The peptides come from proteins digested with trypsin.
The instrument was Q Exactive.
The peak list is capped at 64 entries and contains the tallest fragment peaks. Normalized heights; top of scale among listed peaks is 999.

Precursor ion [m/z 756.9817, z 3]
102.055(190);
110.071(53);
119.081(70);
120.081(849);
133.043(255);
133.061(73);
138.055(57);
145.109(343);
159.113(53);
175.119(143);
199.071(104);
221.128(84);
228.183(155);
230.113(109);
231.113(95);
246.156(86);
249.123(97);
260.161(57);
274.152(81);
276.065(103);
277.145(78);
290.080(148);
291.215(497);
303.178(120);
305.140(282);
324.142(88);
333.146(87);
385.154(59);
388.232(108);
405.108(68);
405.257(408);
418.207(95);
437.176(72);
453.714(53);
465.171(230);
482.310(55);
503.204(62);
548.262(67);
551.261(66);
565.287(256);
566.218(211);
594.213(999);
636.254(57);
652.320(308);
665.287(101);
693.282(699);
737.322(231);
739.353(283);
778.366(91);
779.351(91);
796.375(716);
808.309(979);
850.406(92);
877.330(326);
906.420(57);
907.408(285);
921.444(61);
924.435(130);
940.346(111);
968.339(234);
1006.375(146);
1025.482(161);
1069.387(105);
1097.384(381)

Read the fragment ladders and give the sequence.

At charge 3+, a precursor m/z of 756.9817 gives a neutral mass of 2267.923 Da.

For the y series, read from the C-terminus and start from water plus a proton (19.018):
y1 291.215: +272.197 = K(+144.10)
y2 405.257: +114.042 = N
y3 565.287: +160.030 = C(+57.02)
y4 652.320: +87.033 = S
y5 739.353: +87.033 = S
y6 796.375: +57.022 = G
y7 924.435: +128.060 = Q
y8 1025.482: +101.047 = T
End of the y ladder to MH+: 1243.45 = an unresolved gap

The b-ion series, read from the N-terminus, with a start of 1.007 (one proton):
b1 305.140: +304.133 = C(+57.02) with the terminal +144.10
b2 465.171: +160.031 = C(+57.02)
b3 594.213: +129.042 = E
b4 693.282: +99.069 = V
b5 808.309: +115.027 = D
b6 968.339: +160.030 = C(+57.02)
b7 1097.384: +129.045 = E

Across the two ladders, b 1097.384 to the complement of y 1025.482: 147.07 = F

For the matched peptide, (itraq4)-C(cam)C(cam)EVDC(cam)EFTQGSSC(cam)NK(itraq4), the calculated mass is 2267.916 Da.

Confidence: secure
Assignments: imm(E) 102.055, imm(F) 120.081, imm(C(cam)) 133.043, tag ion 145.109, int FT-CO 221.128, int TQ 230.113, int FT-H2O 231.113, int FT 249.123, int DC(cam) 276.065, a1 277.145, int C(cam)E 290.080, y1 291.215, b1 305.140, y2-NH3 388.232, int DC(cam)E 405.108, y2 405.257, a2 437.176, y7-H2O(2+) 453.714, b2 465.171, y3-NH3 548.262, y3 565.287, a3 566.218, b3 594.213, y4 652.320, a4 665.287, b4 693.282, y5 739.353, y6-H2O 778.366, y6-NH3 779.351, y6 796.375, b5 808.309, y7-H2O 906.420, y7-NH3 907.408, y7 924.435, a6 940.346, b6 968.339, y8 1025.482, a7 1069.387, b7 1097.384